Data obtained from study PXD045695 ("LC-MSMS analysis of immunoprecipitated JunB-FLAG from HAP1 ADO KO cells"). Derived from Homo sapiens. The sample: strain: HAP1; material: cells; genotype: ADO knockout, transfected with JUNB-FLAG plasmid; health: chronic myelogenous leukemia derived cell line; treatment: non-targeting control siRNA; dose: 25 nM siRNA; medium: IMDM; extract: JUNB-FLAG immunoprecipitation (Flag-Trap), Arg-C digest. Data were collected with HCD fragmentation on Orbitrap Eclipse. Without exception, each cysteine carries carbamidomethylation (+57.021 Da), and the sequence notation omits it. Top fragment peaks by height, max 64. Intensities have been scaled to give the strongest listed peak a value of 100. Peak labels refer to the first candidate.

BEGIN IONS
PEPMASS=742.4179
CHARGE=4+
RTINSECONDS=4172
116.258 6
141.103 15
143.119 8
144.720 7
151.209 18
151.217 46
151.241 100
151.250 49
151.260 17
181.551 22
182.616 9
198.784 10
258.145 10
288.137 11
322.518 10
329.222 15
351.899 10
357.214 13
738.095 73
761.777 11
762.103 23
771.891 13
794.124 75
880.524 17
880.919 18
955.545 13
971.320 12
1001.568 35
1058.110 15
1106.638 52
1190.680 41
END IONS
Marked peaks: y_17++ (1001.568) | y_18++ +I (1058.110) | y_19++ +P (1106.638) | y_19+++ (738.095) | y_20+++ +A (761.777) | y_21++ +P (1190.680) | y_21+++ (794.124) | b_3 +LSG (258.145) | b_4 +V (357.214) | a_4 (329.222)
Best hit: LSGVMVPAPIQDLEALRALTALFKEQR (0.90)
PTMs: none | Elemental formula: C133H224N36O38S | Cleavages seen: 7 of 26 | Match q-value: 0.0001 | Taxon: Homo sapiens | Observed mass: 2965.642 Da